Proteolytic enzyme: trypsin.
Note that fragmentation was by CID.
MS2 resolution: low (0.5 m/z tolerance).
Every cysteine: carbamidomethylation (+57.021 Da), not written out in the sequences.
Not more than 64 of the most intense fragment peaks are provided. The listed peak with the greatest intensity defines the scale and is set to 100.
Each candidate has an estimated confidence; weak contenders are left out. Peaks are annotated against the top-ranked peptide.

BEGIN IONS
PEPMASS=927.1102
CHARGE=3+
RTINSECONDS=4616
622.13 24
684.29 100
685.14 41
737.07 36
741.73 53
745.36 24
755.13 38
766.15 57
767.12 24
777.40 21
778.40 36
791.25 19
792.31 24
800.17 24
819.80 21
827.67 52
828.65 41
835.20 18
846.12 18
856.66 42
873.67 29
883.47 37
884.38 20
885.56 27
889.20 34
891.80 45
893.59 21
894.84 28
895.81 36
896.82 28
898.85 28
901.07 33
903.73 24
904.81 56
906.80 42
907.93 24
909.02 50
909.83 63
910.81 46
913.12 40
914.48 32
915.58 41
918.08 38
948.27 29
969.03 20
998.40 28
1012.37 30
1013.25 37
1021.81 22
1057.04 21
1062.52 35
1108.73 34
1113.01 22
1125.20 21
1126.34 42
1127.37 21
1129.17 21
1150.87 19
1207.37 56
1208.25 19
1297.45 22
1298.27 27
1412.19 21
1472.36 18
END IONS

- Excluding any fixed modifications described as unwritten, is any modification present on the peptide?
  Yes. Modification(s): oxidation on M17.

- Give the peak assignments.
  622.13 → y5
684.29 → y12++
741.73 → y13++ +D
792.31 → y14++ +T
891.80 → y16++ +QA
948.27 → y17++ +L
1013.25 → y18++ +E
1062.52 → y19++ +V
1126.34 → y20++ +Q
1129.17 → b21++

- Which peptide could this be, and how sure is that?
  ELDGIQVELQATDPSEM[+15.9949]GLDVFNSR
Confidence: firm

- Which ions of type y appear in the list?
  y5, y12, y13, y14, y16, y17, y18, y19 and y20.

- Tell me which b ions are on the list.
  b21.

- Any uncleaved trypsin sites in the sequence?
  Count: 0.

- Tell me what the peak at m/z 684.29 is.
  Ion y12++ is the peak at m/z 684.29: the last 12 residues (PSEMGLDVFNSR), charge 2+.